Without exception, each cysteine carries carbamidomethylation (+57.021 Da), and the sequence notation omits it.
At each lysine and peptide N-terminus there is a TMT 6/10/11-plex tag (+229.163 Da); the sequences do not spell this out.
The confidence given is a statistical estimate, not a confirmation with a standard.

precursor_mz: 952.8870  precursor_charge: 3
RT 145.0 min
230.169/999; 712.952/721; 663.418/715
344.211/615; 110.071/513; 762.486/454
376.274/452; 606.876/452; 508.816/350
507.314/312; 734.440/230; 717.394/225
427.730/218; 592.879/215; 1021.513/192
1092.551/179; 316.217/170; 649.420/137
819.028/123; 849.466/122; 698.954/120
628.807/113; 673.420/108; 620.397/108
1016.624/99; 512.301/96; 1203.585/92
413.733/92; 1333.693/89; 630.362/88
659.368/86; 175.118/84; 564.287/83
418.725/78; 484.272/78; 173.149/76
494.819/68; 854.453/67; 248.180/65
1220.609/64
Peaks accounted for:
- y1 +K, 376.274
- y2 +M, 507.314
- y3 +L, 620.397
- y4 +N, 734.440
- y5 +D, 849.466
- y7 +GD, 1021.513
- y8 +A, 1092.551
- y9 +Q, 1220.609
- y10 +I, 1333.693
- b1 +N, 344.211
- b3 +PA, 512.301
- b4 +F, 659.368
- b5 +K, 1016.624
- b5^2, 508.816
- b7^2 +PV, 606.876
- b8^2 +L, 663.418
- b9^2 +V, 712.952
- b10^2 +V, 762.486
- b11^2 +I, 819.028
- y9-NH3, 1203.585
- a1, 316.217
- int(PAFK), 673.420
- intact tag, 230.169
Leading candidate: NPAFKPVLVVIQAGDDNLMK (0.99)
Modifications: only the fixed ones
Backbone bonds with an ion: 16 of 19
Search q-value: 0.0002
Protein: Monofunctional C1-tetrahydrofolate synthase, mitochondrial (Mthfd1l, Q3V3R1)
Observed mass: 2855.639 Da

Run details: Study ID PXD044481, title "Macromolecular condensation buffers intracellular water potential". The sample comes from Mus musculus. Recorded for this sample: material: primary lung fibroblasts; tmt channels: control, hypoosmotic, hyperosmotic, low temperature, high temperature (duplicates) mixed in one run. Proteins were proteolysed with trypsin. MS/MS on Q Exactive, fragmentation by HCD.